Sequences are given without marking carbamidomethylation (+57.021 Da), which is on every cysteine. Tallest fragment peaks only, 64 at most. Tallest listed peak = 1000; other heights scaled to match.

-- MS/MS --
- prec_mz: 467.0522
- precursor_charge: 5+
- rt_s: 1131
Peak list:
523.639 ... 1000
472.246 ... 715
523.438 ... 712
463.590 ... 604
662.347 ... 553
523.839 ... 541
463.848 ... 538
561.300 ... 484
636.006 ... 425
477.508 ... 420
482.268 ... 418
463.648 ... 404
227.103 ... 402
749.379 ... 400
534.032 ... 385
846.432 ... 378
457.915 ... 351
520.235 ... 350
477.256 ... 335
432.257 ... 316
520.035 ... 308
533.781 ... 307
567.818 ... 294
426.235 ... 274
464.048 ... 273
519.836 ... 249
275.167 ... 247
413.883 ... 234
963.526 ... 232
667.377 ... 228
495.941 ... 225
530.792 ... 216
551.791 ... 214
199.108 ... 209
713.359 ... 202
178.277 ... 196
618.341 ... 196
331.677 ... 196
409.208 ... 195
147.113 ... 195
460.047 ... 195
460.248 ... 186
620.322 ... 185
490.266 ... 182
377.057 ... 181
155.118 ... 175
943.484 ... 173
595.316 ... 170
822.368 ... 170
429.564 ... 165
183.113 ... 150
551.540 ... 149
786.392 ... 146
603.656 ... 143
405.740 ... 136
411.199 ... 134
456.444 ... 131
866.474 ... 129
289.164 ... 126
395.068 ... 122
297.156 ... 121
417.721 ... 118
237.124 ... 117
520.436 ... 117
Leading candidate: KAPEPPKTDKPGAAPPSTEERK, probability 0.90
Mods: none | Formula: C101H167N29O34 | Monoisotopic mass: 2330.2230 Da | Explained intensity: 41% | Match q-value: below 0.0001 | Residues the ladder does not order: K1-E4, P6-K10, P11-A14, E20-R21
Matched peaks:
* 147.113 = y1 +K
* 432.257 = y3 +ER
* 561.300 = y4 +E
* 662.347 = y5 +T
* 331.677 = y5 2+
* 749.379 = y6 +S
* 846.432 = y7 +P
* 943.484 = y8 +P
* 472.246 = y8 2+
* 620.322 = y12 2+
* 413.883 = y12 3+
* 603.656 = y17 3+
* 636.006 = y18 3+ +P
* 426.235 = b4
* 463.590 = b14 3+
* 495.941 = b15 3+ +P
* 183.113 = b2-NH3
* 409.208 = b4-NH3
* 463.648 = p-NH3 5+
* 297.156 = internal PGAA
* 667.377 = internal PPKTDK
* 463.848 = p-NH3 5+ iso1
* 464.048 = p-NH3 5+ iso2

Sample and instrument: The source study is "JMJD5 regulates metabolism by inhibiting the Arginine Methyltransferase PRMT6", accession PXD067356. Species listed for the study: Homo sapiens and Mus musculus. Sample details: genotype: JMJD5 catalytically dead mutant. The digest was prepared with trypsin. The spectra come from Orbitrap Fusion Lumos, and fragmentation was by HCD.